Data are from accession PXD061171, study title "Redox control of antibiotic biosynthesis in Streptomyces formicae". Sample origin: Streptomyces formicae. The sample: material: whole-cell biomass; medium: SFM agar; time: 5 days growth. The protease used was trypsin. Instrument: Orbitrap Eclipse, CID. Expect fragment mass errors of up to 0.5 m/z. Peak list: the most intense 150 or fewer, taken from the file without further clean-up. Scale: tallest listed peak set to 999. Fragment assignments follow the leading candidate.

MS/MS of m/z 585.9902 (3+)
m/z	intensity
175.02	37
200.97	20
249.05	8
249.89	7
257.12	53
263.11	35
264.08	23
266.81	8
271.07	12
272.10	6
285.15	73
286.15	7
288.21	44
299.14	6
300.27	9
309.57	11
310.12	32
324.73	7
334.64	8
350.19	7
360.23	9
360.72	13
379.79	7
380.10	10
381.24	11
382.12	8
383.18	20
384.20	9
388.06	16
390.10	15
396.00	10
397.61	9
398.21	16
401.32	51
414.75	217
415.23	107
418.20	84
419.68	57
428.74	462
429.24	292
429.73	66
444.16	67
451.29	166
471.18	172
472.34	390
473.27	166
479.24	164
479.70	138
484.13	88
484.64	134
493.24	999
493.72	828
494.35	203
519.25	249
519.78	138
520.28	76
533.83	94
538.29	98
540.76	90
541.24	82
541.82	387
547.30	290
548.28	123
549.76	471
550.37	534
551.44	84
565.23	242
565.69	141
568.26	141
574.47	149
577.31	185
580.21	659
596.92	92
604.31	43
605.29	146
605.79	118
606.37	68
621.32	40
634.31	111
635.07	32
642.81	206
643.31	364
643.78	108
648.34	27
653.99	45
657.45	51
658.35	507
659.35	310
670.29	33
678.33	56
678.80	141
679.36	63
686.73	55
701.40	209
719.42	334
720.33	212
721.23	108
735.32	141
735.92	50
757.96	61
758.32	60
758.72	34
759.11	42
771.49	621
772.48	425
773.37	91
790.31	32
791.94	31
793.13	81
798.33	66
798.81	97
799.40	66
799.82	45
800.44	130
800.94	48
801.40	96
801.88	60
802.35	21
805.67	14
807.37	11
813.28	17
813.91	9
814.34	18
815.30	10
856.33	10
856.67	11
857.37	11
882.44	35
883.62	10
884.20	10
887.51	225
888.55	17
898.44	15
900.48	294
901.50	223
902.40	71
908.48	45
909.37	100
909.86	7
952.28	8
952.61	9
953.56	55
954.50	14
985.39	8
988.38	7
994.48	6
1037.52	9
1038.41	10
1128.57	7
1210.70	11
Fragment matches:
  175.02 y1+ +R
  288.21 y2+ +L
  401.32 y3+ +I
  472.34 y4+ +A
  658.35 y6+ +AD
  771.49 y7+ +L
  900.48 y8+ +E
  519.78 y9++ +H
  605.29 y11++ +GD
  418.20 b1+ +[TMTpro]-I
  547.30 b2+ +E
  604.31 b3+ +G
  719.42 b4+ +D
  428.74 b5++ +H
  493.24 b6++ +E
  549.76 b7++ +L
  643.31 b9++ +AD
  678.80 b10++ +A
  701.40 b4-H2O+
  540.76 b7-H2O++
  580.21 prec-H2O+++
  473.27 y4+ M+1
  548.28 b2+ M+1
Potential peptides:
#1 [TMTpro]-IEGDHELADAILR	very strong
Chemical formula: C70[13C]7H127N19[15N]2O25
Theoretical neutral mass: 1754.9488 Da
Precursor mass error: +0.0 ppm
Matched intensity: 40%
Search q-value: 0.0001
Organism: Streptomyces formicae
Stretches of unproven order: A8-D9